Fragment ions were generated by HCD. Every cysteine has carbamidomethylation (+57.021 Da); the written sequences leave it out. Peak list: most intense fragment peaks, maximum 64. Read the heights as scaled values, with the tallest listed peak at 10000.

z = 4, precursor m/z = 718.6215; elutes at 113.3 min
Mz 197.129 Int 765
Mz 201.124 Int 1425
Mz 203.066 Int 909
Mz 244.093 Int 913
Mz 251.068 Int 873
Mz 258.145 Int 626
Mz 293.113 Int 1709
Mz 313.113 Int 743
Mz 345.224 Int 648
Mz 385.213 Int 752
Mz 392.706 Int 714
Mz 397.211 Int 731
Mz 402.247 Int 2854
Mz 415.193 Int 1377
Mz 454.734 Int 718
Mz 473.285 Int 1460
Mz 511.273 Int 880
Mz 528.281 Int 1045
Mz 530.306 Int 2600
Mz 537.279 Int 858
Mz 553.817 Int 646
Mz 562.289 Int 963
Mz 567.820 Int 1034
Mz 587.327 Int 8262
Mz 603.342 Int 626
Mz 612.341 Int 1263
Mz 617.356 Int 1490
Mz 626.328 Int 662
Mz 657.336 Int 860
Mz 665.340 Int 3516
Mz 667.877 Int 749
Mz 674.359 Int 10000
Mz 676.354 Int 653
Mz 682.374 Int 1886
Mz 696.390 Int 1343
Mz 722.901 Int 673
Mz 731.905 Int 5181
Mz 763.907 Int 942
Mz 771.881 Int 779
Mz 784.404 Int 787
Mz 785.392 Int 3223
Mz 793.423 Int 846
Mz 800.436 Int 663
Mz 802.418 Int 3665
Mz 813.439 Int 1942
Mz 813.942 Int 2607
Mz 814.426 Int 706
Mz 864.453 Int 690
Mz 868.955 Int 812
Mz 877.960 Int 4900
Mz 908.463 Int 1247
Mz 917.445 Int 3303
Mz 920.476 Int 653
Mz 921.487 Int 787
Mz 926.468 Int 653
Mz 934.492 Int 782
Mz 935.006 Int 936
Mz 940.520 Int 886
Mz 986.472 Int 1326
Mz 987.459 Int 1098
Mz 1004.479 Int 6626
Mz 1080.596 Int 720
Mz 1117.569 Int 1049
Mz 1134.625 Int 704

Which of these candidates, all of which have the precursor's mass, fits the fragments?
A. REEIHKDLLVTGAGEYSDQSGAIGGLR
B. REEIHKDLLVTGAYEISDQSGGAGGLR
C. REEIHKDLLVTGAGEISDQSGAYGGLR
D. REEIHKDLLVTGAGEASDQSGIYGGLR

Option: B; peptide: REEIHKDLLVTGAYEISDQSGGAGGLR.

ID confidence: almost certain
Assignments: 201.124 VT internal, 203.066 SD internal, 244.093 DQ internal, 258.145 VTG internal, 293.113 YE internal, 345.224 y3, 392.706 y9-H2O^2, 402.247 y4, 415.193 b3, 454.734 b7^2, 473.285 y5, 511.273 b8^2, 528.281 b4, 530.306 y6, 567.820 b9^2, 587.327 y7, 617.356 b10^2, 657.336 y8-NH3, 665.340 b5, 667.877 b11^2, 674.359 y8, 696.390 b12^2, 722.901 b13-H2O^2, 731.905 b13^2, 784.404 y9-H2O, 785.392 y9-NH3, 793.423 b6, 802.418 y9, 813.439 b14^2, 813.942 b14^2 13C, 868.955 b15-H2O^2, 877.960 b15^2, 908.463 b7, 917.445 y10, 934.492 b16^2, 986.472 y11-H2O, 987.459 y11-NH3, 1004.479 y11, 1117.569 y12, 1134.625 b9